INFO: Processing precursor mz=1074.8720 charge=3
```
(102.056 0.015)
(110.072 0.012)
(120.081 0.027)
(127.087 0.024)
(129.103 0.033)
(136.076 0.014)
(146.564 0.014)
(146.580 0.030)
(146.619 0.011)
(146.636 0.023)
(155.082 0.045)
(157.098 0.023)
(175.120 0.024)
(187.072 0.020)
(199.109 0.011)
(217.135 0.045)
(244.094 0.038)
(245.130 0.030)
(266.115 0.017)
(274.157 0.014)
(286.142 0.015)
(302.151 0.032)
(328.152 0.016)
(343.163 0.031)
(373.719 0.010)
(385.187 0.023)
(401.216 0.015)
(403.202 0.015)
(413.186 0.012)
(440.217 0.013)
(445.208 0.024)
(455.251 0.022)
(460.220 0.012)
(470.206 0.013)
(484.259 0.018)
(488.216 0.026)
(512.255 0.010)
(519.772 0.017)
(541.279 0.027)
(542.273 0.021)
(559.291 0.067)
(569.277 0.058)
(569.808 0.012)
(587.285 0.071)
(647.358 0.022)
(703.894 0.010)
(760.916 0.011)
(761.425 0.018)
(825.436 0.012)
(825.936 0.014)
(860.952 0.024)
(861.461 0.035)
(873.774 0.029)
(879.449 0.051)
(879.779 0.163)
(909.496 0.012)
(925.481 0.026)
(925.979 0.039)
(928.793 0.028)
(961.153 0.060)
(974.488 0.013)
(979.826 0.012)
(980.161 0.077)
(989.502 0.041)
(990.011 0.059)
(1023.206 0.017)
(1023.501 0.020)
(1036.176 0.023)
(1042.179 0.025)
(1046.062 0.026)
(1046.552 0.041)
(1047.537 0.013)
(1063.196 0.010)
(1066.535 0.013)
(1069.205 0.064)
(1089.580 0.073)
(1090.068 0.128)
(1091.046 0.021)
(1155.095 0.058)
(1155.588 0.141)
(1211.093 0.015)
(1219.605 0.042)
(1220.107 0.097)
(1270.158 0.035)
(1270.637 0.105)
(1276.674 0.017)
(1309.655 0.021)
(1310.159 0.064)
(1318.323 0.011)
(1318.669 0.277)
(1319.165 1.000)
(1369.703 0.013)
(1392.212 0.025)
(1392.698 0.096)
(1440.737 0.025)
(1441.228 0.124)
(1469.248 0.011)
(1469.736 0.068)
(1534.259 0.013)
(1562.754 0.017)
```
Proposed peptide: VGEGPFPTEMSLQEAENLGVVEYGTVTGRR
Assignment confidence: confident, 99%
PTMs: none
Formula: C139H220N38O48S
Calculated monoisotopic mass: 3221.5663 Da
Taxon: Methanococcus maripaludis
Precursor neutral mass: 3221.594 Da
Residues the ladder does not order: V1-G2, G19-V21, G24-R29
Annotated peaks: 102.056: imm. E | 120.081: imm. F | 129.103: a2 | 136.076: imm. Y | 157.098: b2 | 175.120: y1 | 244.094: internal GEG | 286.142: b3 | 302.151: internal GPF | 328.152: internal PTE | 343.163: b4 | 373.719: y7^2+ | 440.217: b5 | 455.251: y8^2+ | 519.772: y9^2+ | 559.291: a6 | 569.277: b6-18 | 587.285: b6 | 647.358: y12^2+ | 703.894: y13^2+ | 760.916: y14^2+ | 825.436: y15^2+ | 825.936: y15^2+ iso1 | 860.952: y16^2+ | 909.496: y8 | 925.481: y17^2+ | 925.979: y17^2+ iso1 | 979.826: y27^3+ | 989.502: y18^2+ | 990.011: y18^2+ iso1 | 1046.062: y19^2+ | 1069.205: precursor-17^3+ | 1089.580: y20^2+ | 1155.095: y21^2+ | 1155.588: y21^2+ iso1 | 1211.093: y22-17^2+ | 1219.605: y22^2+ | 1220.107: y22^2+ iso1 | 1270.158: y23^2+ | 1276.674: y12-17 | 1309.655: y24-18^2+ | 1310.159: y24-17^2+ | 1318.669: y24^2+ | 1392.212: y25^2+ | 1440.737: y26^2+ | 1469.248: y27^2+

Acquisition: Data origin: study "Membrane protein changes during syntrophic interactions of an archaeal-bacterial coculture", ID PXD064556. Organisms in this study: Nitratidesulfovibrio vulgaris str. Hildenborough and Methanococcus maripaludis S2. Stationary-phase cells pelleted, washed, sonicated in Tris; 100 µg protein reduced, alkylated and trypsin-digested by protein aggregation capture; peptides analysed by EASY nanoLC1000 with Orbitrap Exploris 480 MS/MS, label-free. Recorded for this sample: material: whole cells; medium: CCMA medium, anaerobic, 37 °C; time: stationary phase. Enzyme used for proteolysis: trypsin. Fragmentation by HCD; spectra measured on Orbitrap Exploris 480.